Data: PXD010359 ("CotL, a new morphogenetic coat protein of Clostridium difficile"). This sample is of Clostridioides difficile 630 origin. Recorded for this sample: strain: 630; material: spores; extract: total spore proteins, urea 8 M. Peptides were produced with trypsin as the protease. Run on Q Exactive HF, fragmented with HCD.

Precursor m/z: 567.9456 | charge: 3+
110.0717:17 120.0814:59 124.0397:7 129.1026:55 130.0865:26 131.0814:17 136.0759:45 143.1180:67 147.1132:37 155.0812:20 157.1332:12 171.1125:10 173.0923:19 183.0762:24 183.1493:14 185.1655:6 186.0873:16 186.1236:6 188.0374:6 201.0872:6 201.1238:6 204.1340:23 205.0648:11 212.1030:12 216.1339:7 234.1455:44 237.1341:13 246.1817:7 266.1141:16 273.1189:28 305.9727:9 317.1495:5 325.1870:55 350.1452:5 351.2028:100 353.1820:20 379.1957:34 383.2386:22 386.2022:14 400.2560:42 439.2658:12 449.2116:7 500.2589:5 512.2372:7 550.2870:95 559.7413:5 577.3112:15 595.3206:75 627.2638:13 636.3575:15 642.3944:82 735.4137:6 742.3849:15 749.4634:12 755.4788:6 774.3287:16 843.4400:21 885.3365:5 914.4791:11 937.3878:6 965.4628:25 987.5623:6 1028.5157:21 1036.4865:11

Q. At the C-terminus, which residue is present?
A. Residue: lysine (K).

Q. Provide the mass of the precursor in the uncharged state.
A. 1700.815 Da, where the mass equals 3 times (m/z − 1.00728).

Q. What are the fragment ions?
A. 147.1132 is y(1), 246.1817 is y(2), 383.2386 is y(3), 595.3206 is y(5), 742.3849 is y(6), 843.4400 is y(7), 914.4791 is y(8), 1028.5157 is y(10), 201.0872 is b(2), 129.1026 is y(1)-H2O, 130.0865 is y(1)-NH3, 183.0762 is b(2)-H2O, 353.1820 is b(4)-H2O, 173.0923 is a(2), 186.0873 is internal-GGA, 350.1452 is internal-PN[Deamidated]H, 449.2116 is internal-PN[Deamidated]HV, 110.0717 is Imm-H, 120.0814 is Imm-F

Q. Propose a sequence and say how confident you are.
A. EAGIVGM[Oxidation]GGATFPN[Deamidated]HVK
Confidence: 98%
Lower-ranked matches: none found

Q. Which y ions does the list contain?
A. y1, y2, y3, y5, y6, y7, y8 and y10.